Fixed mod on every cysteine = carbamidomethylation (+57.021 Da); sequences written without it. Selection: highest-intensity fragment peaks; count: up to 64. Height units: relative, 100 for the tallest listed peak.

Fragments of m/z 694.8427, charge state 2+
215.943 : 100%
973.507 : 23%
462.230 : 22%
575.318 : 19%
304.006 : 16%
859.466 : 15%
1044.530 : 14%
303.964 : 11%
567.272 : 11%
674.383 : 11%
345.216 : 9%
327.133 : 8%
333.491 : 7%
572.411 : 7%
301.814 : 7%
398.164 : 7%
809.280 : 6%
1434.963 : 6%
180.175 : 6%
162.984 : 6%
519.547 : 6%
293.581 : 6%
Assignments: 462.23: y4, 575.32: y5, 674.38: y6, 859.47: y8, 973.51: y9, 1044.53: y10, 327.13: b4-H2O, 398.16: b5-H2O
Putative peptide: ADGTANGQVLGETR (very likely)
Modifications: none
Chemical formula: C55H93N19O23
Theoretical neutral mass: 1387.6692 Da
Mass error: +1.2 ppm
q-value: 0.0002
Source protein: Protein RUFY3 isoform X1 (rufy3, A0AC58JIY8)
Species: Danio rerio
Measured neutral mass: 1387.671 Da
Residues whose order the peaks leave open: A1-T4, G7-Q8, G11-R14

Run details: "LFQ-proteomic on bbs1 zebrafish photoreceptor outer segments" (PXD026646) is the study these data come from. Origin (species): Danio rerio. Sample conditions: material: photoreceptor outer segments (retina); genotype: bbs1 knockout; time: adult, 5 months; extract: sucrose gradient enriched outer segments. Digestion enzyme: trypsin. Fragmentation: HCD; instrument: Q Exactive HF.